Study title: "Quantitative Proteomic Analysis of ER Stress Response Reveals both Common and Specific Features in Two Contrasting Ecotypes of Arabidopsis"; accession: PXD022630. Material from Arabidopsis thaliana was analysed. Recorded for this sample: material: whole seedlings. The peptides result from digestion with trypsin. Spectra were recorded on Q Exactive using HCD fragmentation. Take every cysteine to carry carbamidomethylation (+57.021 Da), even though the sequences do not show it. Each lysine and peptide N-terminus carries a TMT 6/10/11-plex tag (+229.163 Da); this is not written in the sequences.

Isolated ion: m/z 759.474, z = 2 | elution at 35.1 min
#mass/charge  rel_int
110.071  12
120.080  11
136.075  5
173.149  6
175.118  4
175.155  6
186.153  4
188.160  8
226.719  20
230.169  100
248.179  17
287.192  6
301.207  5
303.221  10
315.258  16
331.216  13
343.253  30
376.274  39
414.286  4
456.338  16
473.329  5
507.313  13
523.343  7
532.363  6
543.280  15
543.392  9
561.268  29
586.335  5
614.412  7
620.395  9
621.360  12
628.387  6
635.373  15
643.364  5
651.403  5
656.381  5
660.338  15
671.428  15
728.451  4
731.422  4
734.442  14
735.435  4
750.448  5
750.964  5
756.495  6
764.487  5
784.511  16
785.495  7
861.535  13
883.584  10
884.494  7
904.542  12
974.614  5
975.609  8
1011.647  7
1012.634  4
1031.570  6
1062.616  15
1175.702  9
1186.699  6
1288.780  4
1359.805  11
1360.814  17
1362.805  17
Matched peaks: 230.169 is whole tag, 315.258 is a1, 343.253 is b1, 376.274 is y1, 456.338 is b2, 507.313 is y2, 614.412 is b4, 635.373 is y3, 671.428 is b5, 734.442 is y4, 735.435 is y4 iso1, 750.964 is p-17^2, 784.511 is b6, 883.584 is b7, 904.542 is y6, 1011.647 is b8, 1012.634 is b8 iso1, 1062.616 is y8, 1175.702 is y9
Top candidate: LISAGIVQMK
Match probability: 99%
Mods: only the fixed ones
Chemical formula: C63[13C]8H126N14[15N]2O17S
Calculated mass: 1516.9417 Da
Share of listed intensity explained: 47%
Backbone bonds with an ion: 8 of 9